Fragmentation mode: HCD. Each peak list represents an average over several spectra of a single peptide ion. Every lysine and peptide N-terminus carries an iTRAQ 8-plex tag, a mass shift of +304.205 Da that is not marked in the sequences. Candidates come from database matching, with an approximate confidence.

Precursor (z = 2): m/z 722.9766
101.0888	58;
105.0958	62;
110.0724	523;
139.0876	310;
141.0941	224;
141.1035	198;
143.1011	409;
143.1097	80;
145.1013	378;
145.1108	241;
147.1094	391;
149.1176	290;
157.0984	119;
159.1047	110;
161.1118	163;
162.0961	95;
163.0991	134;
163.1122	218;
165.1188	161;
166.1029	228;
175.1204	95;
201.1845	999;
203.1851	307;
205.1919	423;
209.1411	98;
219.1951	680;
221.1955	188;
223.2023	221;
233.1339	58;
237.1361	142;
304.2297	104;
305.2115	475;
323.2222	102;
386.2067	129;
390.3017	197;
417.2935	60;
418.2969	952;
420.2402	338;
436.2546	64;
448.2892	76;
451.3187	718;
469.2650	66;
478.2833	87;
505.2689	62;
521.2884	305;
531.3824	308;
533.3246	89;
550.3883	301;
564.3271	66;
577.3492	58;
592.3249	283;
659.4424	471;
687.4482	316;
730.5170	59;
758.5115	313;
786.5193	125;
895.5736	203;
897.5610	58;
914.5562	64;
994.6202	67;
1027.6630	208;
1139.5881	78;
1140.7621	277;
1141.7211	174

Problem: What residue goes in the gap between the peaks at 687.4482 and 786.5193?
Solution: Taking the difference yields 99.0711, in agreement with valine (V), residue mass 99.0684.

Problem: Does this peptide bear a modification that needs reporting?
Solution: No reportable modification.

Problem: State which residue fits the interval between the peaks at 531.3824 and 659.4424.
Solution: The two peaks differ by 128.0600; this matches glutamine (Q), residue mass 128.0586.

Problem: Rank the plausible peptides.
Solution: IIQVHVK [confident, 99%]

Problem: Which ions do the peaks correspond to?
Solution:
110.0724	imm(H)
305.2115	cleaved tag
390.3017	a1
418.2969	b1
448.2892	b5++
451.3187	y1
478.2833	int(IQVH)
531.3824	b2
550.3883	y2
659.4424	b3
687.4482	y3
730.5170	a4
758.5115	b4
786.5193	y4
895.5736	b5
897.5610	y5-NH3
1027.6630	y6

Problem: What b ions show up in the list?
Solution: b1, b2, b3, b4 and b5.

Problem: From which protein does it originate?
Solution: Magnesium and cobalt efflux protein CorC (corC, P0AE78), residues 274 to 280.

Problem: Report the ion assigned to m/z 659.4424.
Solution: The ion at m/z 659.4424 is b3, corresponding to the first 3 residues (IIQ), charge 1+.

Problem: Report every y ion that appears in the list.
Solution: y1, y2, y3, y4 and y6.